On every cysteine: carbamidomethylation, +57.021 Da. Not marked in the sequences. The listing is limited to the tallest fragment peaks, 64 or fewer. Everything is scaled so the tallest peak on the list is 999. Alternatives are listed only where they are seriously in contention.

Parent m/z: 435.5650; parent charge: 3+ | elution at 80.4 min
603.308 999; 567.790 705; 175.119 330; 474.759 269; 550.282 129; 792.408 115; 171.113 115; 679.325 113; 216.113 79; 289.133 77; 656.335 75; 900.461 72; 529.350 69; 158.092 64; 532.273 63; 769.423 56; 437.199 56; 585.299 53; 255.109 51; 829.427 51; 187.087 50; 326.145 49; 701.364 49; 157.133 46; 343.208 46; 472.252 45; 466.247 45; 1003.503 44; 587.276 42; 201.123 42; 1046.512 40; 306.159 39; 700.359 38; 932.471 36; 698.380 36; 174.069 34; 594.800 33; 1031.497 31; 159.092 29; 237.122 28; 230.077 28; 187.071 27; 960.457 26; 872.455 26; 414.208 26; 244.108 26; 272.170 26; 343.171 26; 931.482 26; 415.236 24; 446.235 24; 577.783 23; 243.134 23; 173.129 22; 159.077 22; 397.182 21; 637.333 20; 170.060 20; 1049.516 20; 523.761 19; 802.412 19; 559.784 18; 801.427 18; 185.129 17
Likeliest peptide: VAADRLELMMR, 0.99
Modified residues: none
Precursor mass error: -0.7 ppm
Intensity explained: 69%
Taxon: Ruegeria pomeroyi
Peaks accounted for:
- y10++, 603.308
- y9++, 567.790
- y1+, 175.119
- y7++, 474.759
- y4+, 550.282
- y6+, 792.408
- b2+, 171.113
- y5+, 679.325
- y2-NH3+, 289.133
- y1-NH3+, 158.092
- y8++, 532.273
- y3+, 437.199
- y7-NH3++, 466.247
- y8-NH3+, 1046.512
- y2+, 306.159
- y10-NH3++, 594.800
- AD internal, 187.071
- AADR internal, 414.208
- ADR internal, 343.171
- y7-NH3+, 931.482
- LE internal, 243.134
- AD-CO internal, 159.077
- y8-NH3++, 523.761

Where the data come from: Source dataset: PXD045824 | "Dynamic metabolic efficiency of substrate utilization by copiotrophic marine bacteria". Organisms in this study: Alteromonas macleodii and Ruegeria pomeroyi DSS-3. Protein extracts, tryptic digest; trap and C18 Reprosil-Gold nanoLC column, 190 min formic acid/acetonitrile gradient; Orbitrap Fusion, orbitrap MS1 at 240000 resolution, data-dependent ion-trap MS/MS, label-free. Sample details: strain: DSS-3; material: cells; medium: acetate. Proteins were proteolysed with trypsin. Instrument used: Orbitrap Fusion.